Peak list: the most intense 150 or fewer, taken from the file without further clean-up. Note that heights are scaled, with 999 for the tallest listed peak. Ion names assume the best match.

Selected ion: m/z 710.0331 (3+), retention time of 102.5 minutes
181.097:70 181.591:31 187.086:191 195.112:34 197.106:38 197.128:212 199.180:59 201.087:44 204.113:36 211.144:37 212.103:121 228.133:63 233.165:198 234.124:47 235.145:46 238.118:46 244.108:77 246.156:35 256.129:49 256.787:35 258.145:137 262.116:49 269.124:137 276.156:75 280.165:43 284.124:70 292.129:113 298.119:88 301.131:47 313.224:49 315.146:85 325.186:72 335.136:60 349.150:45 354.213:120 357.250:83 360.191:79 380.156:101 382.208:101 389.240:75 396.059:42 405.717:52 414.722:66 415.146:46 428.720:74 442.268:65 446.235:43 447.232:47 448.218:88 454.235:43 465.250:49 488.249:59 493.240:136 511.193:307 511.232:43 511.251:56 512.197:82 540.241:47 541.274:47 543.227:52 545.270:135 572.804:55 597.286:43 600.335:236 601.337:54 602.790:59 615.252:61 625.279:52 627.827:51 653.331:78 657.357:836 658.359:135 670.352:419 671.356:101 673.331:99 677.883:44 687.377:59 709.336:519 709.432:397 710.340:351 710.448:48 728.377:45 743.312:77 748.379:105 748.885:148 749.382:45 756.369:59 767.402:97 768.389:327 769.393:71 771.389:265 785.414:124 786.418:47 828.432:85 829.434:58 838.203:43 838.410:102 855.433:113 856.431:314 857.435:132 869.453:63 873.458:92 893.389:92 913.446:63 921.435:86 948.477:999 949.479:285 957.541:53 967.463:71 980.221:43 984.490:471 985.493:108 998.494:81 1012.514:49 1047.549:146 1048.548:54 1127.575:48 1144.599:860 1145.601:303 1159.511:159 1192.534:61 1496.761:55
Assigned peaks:
948.477  y8
1144.599  y10
657.357  y6
984.490  b9
670.352  b7
768.389  y7-NH3
856.431  b8
1145.601  y10 isotope
949.479  y8 isotope
600.335  y5
197.128  int(PV)
1047.549  y9
269.124  int(GPN)
258.145  y2-H2O
545.270  int(PVYQG)
658.359  y6 isotope
857.435  b8 isotope
785.414  y7
212.103  int(PN)
292.129  int(YQ)
985.493  b9 isotope
382.208  int(GPNI)
671.356  b7 isotope
767.402  y7-H2O
448.218  int(VYQG)
315.146  int(WQ)
828.432  a8
360.191  int(PVY)
653.331  b7-NH3
244.108  int(GW)
389.240  y3
276.156  y2
428.720  b8 2+
325.186  int(QPV)
967.463  b9-NH3
769.393  y7-NH3 isotope
442.268  b4
228.133  int(NI)
756.369  b14-NH3 2+
488.249  int(QPVY)
829.434  a8 isotope
572.804  y10 2+
1048.548  y9 isotope
601.337  y5 isotope
627.827  y11-H2O 2+
313.224  b3
1127.575  y10-NH3
786.418  y7 isotope
301.131  int(GGW)
541.274  b10 2+
349.150  int(YQG)
201.087  int(AE)
Proposed peptide: KIAENGGWQPVYQGPNIEK
Assignment confidence: 99%
Alternatives: none in contention
Modifications: none
Formula: C96H146N26O29
Calculated monoisotopic mass: 2127.0749 Da
Intensity explained: 58%
Cleavages seen: 12 of 18
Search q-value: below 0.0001
Source protein: L,D-TPase catalytic domain-containing protein (CT1862, Q8KBC7)
Taxon: Chlorobaculum tepidum

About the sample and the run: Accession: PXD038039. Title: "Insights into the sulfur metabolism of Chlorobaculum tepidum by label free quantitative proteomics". Sample source (organism): Chlorobaculum tepidum TLS. Proteins were cut into peptides with trypsin. Fragmentation was carried out by HCD.